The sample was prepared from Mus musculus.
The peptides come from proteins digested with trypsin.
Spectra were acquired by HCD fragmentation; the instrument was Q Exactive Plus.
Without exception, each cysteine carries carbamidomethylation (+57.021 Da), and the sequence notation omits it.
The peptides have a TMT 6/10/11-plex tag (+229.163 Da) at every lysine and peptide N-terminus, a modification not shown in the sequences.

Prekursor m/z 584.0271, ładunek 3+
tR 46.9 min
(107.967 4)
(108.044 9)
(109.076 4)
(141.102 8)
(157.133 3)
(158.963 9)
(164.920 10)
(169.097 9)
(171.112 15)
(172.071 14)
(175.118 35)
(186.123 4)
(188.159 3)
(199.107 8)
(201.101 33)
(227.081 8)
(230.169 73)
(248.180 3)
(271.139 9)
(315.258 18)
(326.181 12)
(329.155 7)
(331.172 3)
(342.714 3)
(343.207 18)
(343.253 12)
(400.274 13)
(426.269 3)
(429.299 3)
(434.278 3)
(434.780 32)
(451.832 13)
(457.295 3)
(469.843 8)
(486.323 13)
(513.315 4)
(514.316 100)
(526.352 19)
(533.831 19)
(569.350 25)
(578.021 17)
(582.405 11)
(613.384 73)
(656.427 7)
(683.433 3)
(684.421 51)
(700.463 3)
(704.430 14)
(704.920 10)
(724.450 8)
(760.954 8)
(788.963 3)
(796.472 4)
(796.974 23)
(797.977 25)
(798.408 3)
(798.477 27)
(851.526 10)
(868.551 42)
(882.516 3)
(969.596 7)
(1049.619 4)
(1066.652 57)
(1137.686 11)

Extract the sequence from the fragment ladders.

In neutral form, the 3+ precursor at m/z 584.0271 has a mass of 1749.059 Da.

The y series is read from the C-terminus and starts from water plus a proton (19.018):
y1 175.118: +156.100 = R
y3 343.207: +168.089 = a gap that may be A + P (this step gives no order)
y4 700.463: +357.256 = K(+229.16)
y6 868.551: +168.088 = a gap that may be A + P (this step gives no order)
y7 969.596: +101.045 = T
y8 1066.652: +97.056 = P
y9 1137.686: +71.034 = A
Remainder from the last y ion to MH+: 612.38 = an unresolved gap

b ions: N-terminus first, starting mass one proton (1.007):
b1 343.253: +342.246 = L/I with the terminal +229.16
b2 400.274: +57.021 = G
b3 514.316: +114.042 = N
b4 613.384: +99.068 = V
b5 684.421: +71.037 = A
b7 882.516: +198.095 = a gap that may be P + T (this step gives no order)

Partial sequence: LGNVAPT<gap 168.088>K<gap 168.089>R. Any L could be I.

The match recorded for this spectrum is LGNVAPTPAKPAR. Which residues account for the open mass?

168.088 Da is PA, whose residues add up to 168.090.
168.089 Da is PA, whose residues add up to 168.090.
The peptide's calculated mass is 1749.067 Da.

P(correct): 99%
Ion assignments:
| m/z | ion |
|---|---|
| 141.102 | AP-CO internal |
| 169.097 | AP internal |
| 171.112 | VA internal |
| 172.071 | GN internal |
| 175.118 | y1 |
| 199.107 | PT internal |
| 230.169 | tag ion |
| 271.139 | GNV internal |
| 315.258 | a1 |
| 326.181 | y3-NH3 |
| 343.207 | y3 |
| 343.253 | b1 |
| 400.274 | b2 |
| 426.269 | y6-NH3++ |
| 429.299 | AK internal |
| 434.780 | y6++ |
| 486.323 | a3 |
| 514.316 | b3 |
| 526.352 | PAK internal |
| 533.831 | y8++ |
| 569.350 | y9++ |
| 578.021 | p-H2O+++ |
| 613.384 | b4 |
| 656.427 | a5 |
| 683.433 | y4-NH3 |
| 684.421 | b5 |
| 700.463 | y4 |
| 704.430 | b10++ |
| 724.450 | PTPAK internal |
| 851.526 | y6-NH3 |
| 868.551 | y6 |
| 882.516 | b7 |
| 969.596 | y7 |
| 1049.619 | y8-NH3 |
| 1066.652 | y8 |
| 1137.686 | y9 |